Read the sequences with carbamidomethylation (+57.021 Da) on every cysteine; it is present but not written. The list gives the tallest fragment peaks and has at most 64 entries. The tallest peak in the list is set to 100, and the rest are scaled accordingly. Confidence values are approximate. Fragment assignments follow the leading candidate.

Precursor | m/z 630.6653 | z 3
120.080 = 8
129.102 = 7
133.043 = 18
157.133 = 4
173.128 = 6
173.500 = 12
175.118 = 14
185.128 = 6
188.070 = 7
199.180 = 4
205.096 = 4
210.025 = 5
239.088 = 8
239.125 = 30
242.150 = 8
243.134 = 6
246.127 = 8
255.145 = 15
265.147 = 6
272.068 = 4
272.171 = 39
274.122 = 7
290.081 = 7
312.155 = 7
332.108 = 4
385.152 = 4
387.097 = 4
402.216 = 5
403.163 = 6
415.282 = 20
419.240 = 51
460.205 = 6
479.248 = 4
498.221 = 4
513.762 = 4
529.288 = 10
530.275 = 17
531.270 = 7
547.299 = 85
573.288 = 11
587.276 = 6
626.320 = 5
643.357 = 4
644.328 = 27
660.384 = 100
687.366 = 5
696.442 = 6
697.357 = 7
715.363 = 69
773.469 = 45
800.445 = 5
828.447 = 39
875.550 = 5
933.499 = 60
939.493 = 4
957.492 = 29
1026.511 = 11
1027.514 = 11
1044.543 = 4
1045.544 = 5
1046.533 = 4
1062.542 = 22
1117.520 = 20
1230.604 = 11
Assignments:
175.118	y1+ +R
272.171	y2+ +P
419.240	y3+ +F
547.299	y4+ +Q
660.384	y5+ +L
773.469	y6+ +L
933.499	y7+ +C
1062.542	y8+ +E
460.205	b4+
573.288	b5+ +L
644.328	b6+ +A
715.363	b7+ +A
828.447	b8+ +L
957.492	b9+ +E
479.248	b9++
1117.520	b10+ +C
1230.604	b11+ +L
255.145	y2-NH3+
402.216	y3-NH3+
529.288	y4-H2O+
530.275	y4-NH3+
643.357	y5-NH3+
626.320	b6-H2O+
697.357	b7-H2O+
687.366	a7+
157.133	internal LA-CO
185.128	internal LA
242.150	internal LQ
243.134	internal LE
246.127	internal CL-CO
272.068	internal EC-H2O
274.122	internal CL
290.081	internal EC
332.108	internal SED
385.152	internal LEC-H2O
403.163	internal LEC
120.080	F immonium
133.043	C(cam) immonium
Match: KSEDLAALECLLQFPR - near certain, 99%
PTMs: only the fixed ones
Molecular formula: C83H136N22O26S
Error: +1.3 ppm
Matched intensity: 80%
Bond coverage: 12 of 15
Protein's organism: Mus musculus
Precursor neutral mass: 1888.974 Da

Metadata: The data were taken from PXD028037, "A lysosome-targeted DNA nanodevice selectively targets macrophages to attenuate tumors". Sample source (organism): Mus musculus. Proteins were subjected to digestion with trypsin. Peptides were fragmented with HCD and the spectra were recorded on Orbitrap Fusion Lumos.